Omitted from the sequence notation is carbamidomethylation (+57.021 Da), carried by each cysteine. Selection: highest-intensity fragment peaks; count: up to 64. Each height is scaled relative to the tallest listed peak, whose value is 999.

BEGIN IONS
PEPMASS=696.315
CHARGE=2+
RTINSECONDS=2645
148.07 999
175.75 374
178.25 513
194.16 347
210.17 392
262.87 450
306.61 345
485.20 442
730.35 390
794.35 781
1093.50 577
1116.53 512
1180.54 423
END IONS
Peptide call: NPSGELSAAM[Oxidation]QDR
Chance of being right: 0.90
Next best: none close
Molecular formula: C54H90N18O23S | Intensity explained: 48% | Cleavages seen: 4 of 12 | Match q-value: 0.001 | Taxon: Caenorhabditis elegans | Precursor neutral mass: 1390.615 Da | Residues the ladder does not order: N1-P2, G4-E5, S7-R13
Assignments:
b5	485.20
y7-CH4SO	730.35
y7	794.35
y10	1093.50
y11-CH4SO	1116.53
y11	1180.54

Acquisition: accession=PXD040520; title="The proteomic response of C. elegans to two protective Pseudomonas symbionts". Material from Caenorhabditis elegans was analysed. Proteins were proteolysed with trypsin. Fragmentation: HCD; instrument: Orbitrap Fusion Lumos.